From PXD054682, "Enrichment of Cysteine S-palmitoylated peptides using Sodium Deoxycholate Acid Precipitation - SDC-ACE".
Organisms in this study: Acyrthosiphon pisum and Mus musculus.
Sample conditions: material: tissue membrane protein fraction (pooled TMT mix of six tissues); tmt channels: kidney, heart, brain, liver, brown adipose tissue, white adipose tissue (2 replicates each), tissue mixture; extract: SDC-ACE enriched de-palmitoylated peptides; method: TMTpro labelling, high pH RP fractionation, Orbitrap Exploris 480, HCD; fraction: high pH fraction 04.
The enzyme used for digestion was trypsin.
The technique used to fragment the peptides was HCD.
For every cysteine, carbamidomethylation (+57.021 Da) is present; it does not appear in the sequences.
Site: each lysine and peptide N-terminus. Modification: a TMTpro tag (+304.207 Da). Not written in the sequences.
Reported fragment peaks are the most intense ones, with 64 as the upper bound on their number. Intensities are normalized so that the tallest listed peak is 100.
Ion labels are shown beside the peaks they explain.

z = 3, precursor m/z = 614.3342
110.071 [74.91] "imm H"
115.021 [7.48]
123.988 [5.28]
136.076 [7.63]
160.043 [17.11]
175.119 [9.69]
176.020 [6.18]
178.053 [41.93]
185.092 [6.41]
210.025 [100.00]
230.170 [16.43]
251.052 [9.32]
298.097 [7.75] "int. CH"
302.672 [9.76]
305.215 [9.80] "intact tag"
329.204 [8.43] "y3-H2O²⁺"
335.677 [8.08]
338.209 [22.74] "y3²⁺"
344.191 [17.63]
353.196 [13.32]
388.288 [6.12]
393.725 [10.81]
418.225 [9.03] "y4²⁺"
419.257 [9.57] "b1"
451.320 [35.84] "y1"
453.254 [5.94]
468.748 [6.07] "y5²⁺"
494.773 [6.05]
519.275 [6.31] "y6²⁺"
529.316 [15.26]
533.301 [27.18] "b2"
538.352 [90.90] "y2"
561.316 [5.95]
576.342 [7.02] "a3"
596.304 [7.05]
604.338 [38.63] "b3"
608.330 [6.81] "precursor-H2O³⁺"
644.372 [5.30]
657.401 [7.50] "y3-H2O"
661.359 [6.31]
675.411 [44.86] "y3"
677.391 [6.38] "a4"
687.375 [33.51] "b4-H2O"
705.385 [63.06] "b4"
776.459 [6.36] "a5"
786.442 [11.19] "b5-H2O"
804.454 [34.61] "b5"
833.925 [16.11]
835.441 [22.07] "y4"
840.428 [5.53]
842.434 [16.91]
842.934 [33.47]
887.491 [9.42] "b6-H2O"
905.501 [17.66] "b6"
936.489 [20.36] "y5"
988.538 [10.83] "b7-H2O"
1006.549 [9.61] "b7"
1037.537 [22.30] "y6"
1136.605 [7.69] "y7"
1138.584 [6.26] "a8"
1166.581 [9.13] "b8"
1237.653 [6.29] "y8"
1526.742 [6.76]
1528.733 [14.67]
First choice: NNATVTTCHSK
ID confidence: 99%
Elemental formula: C64[13C]14H131N19[15N]4O25S | Error: +2.7 ppm | Explained intensity: 62% | Bonds covered: 10 of 10 | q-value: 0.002 | Protein: C-1-tetrahydrofolate synthase, cytoplasmic (Mthfd1, Q922D8) | Protein positions: 188-198 | Observed mass: 1839.981 Da | Cleavage: one end was not made by the enzyme | Order not shown by the fragments: none